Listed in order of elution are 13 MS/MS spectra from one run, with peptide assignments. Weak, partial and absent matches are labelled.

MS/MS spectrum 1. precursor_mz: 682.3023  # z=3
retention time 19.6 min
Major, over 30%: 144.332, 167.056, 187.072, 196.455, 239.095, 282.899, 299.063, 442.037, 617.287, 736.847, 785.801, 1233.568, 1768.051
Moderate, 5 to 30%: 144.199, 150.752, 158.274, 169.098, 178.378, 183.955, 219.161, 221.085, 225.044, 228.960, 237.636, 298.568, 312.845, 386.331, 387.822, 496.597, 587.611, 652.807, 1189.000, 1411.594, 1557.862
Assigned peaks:
- 187.072: b2
- 617.287: y11(2+)
- 652.807: y12(2+)
- 736.847: y14(2+)
- 1233.568: y11
First choice: ADEEQPAAPKTEDDNDTAK 60%; something unlisted 40%

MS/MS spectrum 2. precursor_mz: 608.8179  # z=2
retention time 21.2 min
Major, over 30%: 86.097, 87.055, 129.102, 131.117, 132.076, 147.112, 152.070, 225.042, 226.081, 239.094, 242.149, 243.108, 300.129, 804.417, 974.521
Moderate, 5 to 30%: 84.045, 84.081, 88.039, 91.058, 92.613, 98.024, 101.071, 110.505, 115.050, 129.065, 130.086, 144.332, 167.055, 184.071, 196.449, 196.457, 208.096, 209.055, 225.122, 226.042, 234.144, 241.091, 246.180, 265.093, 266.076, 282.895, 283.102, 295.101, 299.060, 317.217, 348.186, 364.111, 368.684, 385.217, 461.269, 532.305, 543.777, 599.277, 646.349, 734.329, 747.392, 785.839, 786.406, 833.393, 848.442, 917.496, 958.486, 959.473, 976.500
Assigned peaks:
- 84.045: imm. Q-17
- 84.081: imm. K-17
- 86.097: imm. L/I
- 87.055: a1
- 101.071: imm. Q
- 129.102: y1-18
- 130.086: y1-17
- 147.112: y1
- 226.081: b2-17
- 243.108: b2
- 246.180: y2
- 283.102: b3-17
- 300.129: b3
- 317.217: y3
- 532.305: y5
- 646.349: y6
- 747.392: y7
- 786.406: y8-18
- 804.417: y8
- 917.496: y9
- 974.521: y10
First choice: NQGIGTNSQAVK 99%

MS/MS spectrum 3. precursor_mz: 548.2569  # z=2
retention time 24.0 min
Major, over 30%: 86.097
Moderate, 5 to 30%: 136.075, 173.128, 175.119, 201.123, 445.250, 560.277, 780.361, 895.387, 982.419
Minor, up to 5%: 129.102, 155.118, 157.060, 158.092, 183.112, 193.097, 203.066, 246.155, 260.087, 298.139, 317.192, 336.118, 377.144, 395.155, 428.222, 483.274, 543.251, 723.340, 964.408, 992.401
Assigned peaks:
- 86.097: imm. L/I
- 136.075: imm. Y
- 158.092: y1-17
- 173.128: a2
- 175.119: y1
- 183.112: b2-18
- 201.123: b2
- 203.066: int. SD
- 246.155: y2
- 260.087: int. SDG
- 298.139: b3-18
- 317.192: y3
- 336.118: int. DGY
- 428.222: y4-17
- 445.250: y4
- 543.251: y5-17
- 560.277: y5
- 723.340: y6
- 780.361: y7
- 895.387: y8
- 964.408: y9-18
- 982.419: y9
First choice: ISDGYDQAAR 99%

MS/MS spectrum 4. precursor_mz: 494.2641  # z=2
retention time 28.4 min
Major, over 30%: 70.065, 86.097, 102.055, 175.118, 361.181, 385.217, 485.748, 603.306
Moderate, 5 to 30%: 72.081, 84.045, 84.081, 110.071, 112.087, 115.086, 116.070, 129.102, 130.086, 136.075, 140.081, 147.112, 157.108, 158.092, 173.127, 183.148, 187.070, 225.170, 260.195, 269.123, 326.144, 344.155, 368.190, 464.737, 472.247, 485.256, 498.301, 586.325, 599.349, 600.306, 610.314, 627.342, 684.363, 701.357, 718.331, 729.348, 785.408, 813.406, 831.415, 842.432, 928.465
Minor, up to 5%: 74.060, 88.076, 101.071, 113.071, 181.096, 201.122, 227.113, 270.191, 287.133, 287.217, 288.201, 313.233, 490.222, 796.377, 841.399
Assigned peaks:
- 84.045: imm. E-18
- 86.097: imm. L/I
- 102.055: imm. E
- 112.087: imm. R-17
- 157.108: y1-18
- 158.092: y1-17
- 175.118: y1
- 187.070: int. EG
- 270.191: b2
- 287.133: y2-17
- 344.155: y3-17
- 361.181: y3
- 368.190: b3-17
- 385.217: b3
- 485.256: precursor-18(2+)
- 485.748: precursor-17(2+)
- 490.222: y4
- 498.301: b4
- 599.349: a5
- 603.306: y5
- 610.314: b5-17
- 627.342: b5
- 684.363: b6
- 718.331: y6
- 785.408: a7
- 796.377: b7-17
- 813.406: b7
- 831.415: y7
First choice: RLDLEGER 99%

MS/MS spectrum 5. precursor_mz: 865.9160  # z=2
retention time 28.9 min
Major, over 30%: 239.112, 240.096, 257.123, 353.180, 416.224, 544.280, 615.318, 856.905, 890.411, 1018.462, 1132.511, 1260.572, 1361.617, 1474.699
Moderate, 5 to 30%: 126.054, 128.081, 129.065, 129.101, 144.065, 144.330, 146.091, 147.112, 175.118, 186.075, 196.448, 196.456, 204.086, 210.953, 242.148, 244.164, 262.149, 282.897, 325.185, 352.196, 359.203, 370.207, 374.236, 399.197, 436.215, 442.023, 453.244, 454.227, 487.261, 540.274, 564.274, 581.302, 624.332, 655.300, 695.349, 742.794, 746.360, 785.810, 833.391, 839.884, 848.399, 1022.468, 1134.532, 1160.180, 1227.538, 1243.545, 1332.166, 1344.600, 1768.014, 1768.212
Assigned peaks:
- 129.065: int. AG
- 175.118: y1
- 239.112: b2-18
- 240.096: b2-17
- 242.148: int. QL
- 257.123: b2
- 262.149: y2
- 352.196: b3-18
- 353.180: b3-17
- 359.203: y3
- 370.207: b3
- 399.197: y4-17
- 416.224: y4
- 453.244: b4-18
- 454.227: b4-17
- 487.261: y5
- 544.280: y6
- 581.302: b5-18
- 615.318: y7
- 695.349: b6-18
- 746.360: y8
- 833.391: y9
- 856.905: precursor-18(2+)
- 890.411: y10
- 1018.462: y11
- 1132.511: y12
- 1227.538: b12-17
- 1243.545: y13-17
- 1260.572: y13
- 1344.600: y14-17
- 1361.617: y14
- 1474.699: y15
First choice: QQLTQNQGSMAGAGPSR 99%

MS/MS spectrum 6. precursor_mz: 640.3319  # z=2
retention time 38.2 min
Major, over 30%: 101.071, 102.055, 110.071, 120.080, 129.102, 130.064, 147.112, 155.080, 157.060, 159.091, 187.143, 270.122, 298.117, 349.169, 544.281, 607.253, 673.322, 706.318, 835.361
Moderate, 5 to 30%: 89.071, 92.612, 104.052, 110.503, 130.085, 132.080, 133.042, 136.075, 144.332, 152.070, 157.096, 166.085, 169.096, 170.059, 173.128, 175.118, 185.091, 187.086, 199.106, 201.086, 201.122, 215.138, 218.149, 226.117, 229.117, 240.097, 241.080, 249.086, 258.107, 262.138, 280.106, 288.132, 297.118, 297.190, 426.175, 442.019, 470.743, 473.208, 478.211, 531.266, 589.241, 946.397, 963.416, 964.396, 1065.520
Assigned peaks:
- 129.102: y1-18
- 130.085: y1-17
- 133.042: imm. C(cam)
- 147.112: y1
- 187.143: a2
- 215.138: b2
- 262.138: y2
- 1065.520: y9
First choice: TIC(+57.02)STVDKLDK 90%

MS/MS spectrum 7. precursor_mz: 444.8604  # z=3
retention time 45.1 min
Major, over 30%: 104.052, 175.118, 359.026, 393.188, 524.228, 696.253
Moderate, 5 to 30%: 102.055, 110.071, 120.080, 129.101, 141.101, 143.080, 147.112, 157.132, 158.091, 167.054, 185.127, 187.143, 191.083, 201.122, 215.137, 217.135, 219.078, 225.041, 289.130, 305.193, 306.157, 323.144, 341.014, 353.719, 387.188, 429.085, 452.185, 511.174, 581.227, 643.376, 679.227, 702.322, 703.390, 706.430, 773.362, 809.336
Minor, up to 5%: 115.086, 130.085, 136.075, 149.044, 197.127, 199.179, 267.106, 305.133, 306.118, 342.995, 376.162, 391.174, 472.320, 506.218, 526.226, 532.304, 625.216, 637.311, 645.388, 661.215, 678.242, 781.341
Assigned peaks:
- 102.055: imm. E
- 104.052: imm. M
- 110.071: imm. H
- 158.091: a2
- 175.118: y1
- 191.083: int. MS-28
- 219.078: int. MS
- 267.106: int. HE
- 289.130: y2-17
- 305.133: b3-18
- 306.118: b3-17
- 306.157: y2
- 323.144: b3
- 376.162: y3-17
- 393.188: y3
- 452.185: b4
- 506.218: y4-18
- 511.174: int. HEED
- 524.228: y4
- 581.227: b5
- 637.311: y5
- 678.242: b6-18
- 679.227: b6-17
- 696.253: b6
- 781.341: a7
- 809.336: b7
First choice: ANHEEDLMSMR 99%

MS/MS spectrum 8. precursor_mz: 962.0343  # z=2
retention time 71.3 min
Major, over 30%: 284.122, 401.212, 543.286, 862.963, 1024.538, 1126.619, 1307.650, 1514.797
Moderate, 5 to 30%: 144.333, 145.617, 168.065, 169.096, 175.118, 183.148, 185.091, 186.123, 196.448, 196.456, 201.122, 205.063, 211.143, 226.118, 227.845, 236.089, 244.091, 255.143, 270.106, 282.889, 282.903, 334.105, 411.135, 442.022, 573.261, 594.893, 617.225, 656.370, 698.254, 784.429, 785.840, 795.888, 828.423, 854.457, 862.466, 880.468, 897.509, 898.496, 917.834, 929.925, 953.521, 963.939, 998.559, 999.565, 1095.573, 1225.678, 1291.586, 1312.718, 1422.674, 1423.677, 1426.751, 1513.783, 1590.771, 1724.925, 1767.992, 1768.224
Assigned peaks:
- 175.118: y1
- 255.143: y2-17
- 543.286: y5
- 656.370: y6
- 784.429: y7
- 862.466: y16(2+)
- 862.963: y16(2+) M+1
- 897.509: y8
- 953.521: precursor-17(2+)
- 998.559: y9
- 999.565: y9 M+1
- 1126.619: y10
- 1225.678: y11
- 1312.718: y12
- 1426.751: y13
- 1513.783: y14
- 1514.797: y14 M+1
First choice: KAPISNSVQTIQLPSSPR 99%
Probably mixed in: GM(+15.99)EPADPDAPVLAAGDPER (2+), giving b2 205.063, b3 334.105, y3 401.212, y5 573.261, b6 617.225, y10 1024.538, y11 1095.573, y13 1307.650, y14 1422.674, y16 1590.771

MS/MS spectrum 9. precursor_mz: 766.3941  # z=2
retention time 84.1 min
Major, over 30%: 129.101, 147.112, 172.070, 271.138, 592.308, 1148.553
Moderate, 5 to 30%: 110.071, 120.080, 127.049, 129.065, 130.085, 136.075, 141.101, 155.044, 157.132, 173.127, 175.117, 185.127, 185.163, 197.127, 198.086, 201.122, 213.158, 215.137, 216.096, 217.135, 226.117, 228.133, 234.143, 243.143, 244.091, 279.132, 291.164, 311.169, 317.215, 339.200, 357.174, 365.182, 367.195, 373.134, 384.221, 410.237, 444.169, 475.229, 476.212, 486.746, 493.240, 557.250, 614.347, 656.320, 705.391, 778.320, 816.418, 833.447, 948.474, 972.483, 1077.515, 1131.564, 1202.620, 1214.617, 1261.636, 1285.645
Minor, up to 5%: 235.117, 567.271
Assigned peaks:
- 129.101: y1-18
- 130.085: y1-17
- 147.112: y1
- 155.044: b2-17
- 157.132: int. LA-28
- 172.070: b2
- 185.127: int. LA
- 185.163: int. VL-28
- 213.158: int. VL
- 216.096: int. DQ-28
- 228.133: int. VQ
- 234.143: y2
- 243.143: a3
- 244.091: int. DQ
- 271.138: b3
- 357.174: int. DQI
- 365.182: y3
- 367.195: b4-17
- 373.134: int. EDQ
- 384.221: b4
- 444.169: int. AEDQ
- 475.229: y4-18
- 476.212: y4-17
- 493.240: y4
- 567.271: b6-17
- 592.308: y5
- 705.391: y6
- 816.418: y7-17
- 833.447: y7
- 948.474: y8
- 1077.515: y9
- 1148.553: y10
- 1261.636: y11
First choice: GNVLAEDQIVQMSK 99%

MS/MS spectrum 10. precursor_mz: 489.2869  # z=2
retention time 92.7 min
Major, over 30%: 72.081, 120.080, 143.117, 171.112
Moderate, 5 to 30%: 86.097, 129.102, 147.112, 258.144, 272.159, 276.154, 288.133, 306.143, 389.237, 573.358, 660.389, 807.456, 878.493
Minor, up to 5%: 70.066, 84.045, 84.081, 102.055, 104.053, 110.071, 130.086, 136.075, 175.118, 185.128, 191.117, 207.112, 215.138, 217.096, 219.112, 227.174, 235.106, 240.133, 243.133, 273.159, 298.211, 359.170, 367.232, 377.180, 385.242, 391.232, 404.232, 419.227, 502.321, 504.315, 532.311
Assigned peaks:
- 72.081: imm. V
- 84.045: imm. E-18
- 84.081: imm. K-17
- 86.097: imm. L/I
- 102.055: imm. E
- 120.080: imm. F
- 129.102: y1-18
- 130.086: y1-17
- 143.117: a2
- 147.112: y1
- 171.112: b2
- 185.128: int. AL
- 191.117: int. AF-28
- 207.112: int. FS-28
- 215.138: int. IE-28
- 217.096: int. FS-18
- 219.112: int. AF
- 227.174: int. LI
- 235.106: int. FS
- 243.133: int. IE
- 258.144: y2-18
- 272.159: int. SAL
- 276.154: y2
- 288.133: int. AFS-18
- 298.211: int. ALI
- 306.143: int. AFS
- 377.180: int. AFSA
- 385.242: int. SALI
- 389.237: y3
- 404.232: y7(2+)
- 419.227: int. FSAL
- 502.321: y4
- 573.358: y5
- 660.389: y6
- 807.456: y7
- 878.493: y8
First choice: VAFSALIEK 99%

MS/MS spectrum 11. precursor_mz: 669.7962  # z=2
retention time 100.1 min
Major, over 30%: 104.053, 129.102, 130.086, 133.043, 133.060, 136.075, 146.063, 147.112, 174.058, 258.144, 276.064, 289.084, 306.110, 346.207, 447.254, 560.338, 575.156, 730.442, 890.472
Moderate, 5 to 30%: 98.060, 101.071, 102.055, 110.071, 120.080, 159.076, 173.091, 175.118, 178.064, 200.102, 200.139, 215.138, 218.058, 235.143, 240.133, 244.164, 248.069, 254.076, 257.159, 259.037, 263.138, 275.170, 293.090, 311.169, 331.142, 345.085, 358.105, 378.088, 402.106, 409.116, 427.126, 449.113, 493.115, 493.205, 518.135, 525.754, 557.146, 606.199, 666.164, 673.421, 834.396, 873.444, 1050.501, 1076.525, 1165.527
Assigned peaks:
- 101.071: imm. Q
- 104.053: imm. M
- 129.102: y1-18
- 130.086: y1-17
- 133.043: imm. C(cam)
- 146.063: a1
- 147.112: y1
- 173.091: int. TA
- 174.058: b1
- 200.102: int. AQ
- 215.138: int. LT
- 218.058: int. C(+57.02)G
- 248.069: int. DC(+57.02)-28
- 257.159: y2-18
- 258.144: y2-17
- 275.170: y2
- 276.064: int. DC(+57.02)
- 289.084: b2
- 331.142: int. C(+57.02)GL
- 346.207: y3
- 378.088: int. C(+57.02)C(+57.02)G
- 447.254: y4
- 449.113: b3
- 493.115: int. DC(+57.02)C(+57.02)G
- 525.754: y9(2+)
- 560.338: y5
- 666.164: b5
- 673.421: y6
- 730.442: y7
- 873.444: y8-17
- 890.472: y8
- 1050.501: y9
- 1165.527: y10
First choice: (+42.01)-MDC(+57.02)C(+57.02)GLLTAQK 99%

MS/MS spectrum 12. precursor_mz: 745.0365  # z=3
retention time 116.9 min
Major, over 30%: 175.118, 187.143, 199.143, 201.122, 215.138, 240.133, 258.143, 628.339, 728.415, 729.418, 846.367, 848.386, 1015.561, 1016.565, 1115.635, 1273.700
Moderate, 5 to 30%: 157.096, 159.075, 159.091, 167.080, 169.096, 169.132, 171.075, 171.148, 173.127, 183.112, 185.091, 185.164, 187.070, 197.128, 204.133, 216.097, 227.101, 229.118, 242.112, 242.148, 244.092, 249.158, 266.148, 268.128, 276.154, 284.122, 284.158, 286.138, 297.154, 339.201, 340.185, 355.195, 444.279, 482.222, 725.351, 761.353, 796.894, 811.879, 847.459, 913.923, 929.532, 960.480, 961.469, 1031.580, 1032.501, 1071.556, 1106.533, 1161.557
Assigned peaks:
- 159.075: a2
- 187.070: b2
- 284.122: b3
- 482.222: y4
- 761.353: y7
- 848.386: y8
- 961.469: y9
- 1032.501: y10
- 1161.557: y11
First choice: ADPSTITVSSLEAISAAHGYDK 90%

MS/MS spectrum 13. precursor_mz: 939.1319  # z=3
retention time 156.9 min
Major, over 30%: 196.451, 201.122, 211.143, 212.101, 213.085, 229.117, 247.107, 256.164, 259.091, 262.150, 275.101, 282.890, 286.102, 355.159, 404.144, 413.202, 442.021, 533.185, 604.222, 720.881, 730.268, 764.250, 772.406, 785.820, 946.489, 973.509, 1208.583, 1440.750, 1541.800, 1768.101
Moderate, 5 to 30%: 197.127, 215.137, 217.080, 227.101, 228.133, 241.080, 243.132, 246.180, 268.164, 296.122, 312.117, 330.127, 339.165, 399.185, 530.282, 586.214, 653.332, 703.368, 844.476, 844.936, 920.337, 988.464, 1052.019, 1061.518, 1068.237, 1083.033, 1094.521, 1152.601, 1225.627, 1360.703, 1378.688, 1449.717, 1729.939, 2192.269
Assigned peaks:
- 246.180: y2
- 247.107: a2
- 256.164: int. VGV
- 275.101: b2
- 312.117: int. EEA-18
- 330.127: int. EEA
- 355.159: int. PEQ
- 404.144: b3
- 533.185: b4
- 586.214: b5-18
- 604.222: b5
- 720.881: y13(2+)
- 764.250: b6
- 844.476: y8
- 920.337: b8
- 973.509: y9
- 1440.750: y13
- 1541.800: y14
First choice: (-17.03)-QYEEAC(+57.02)GVGVVVTPEQIEEAVEAVVK 90%

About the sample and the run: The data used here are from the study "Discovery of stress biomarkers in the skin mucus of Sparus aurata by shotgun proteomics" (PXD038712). Material from Sparus aurata was analysed. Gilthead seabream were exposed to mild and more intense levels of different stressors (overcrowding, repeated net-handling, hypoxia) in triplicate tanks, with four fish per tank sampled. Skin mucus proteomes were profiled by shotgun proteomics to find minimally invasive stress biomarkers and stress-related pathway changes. The peptides result from digestion with trypsin. Acquisition was done on Q Exactive.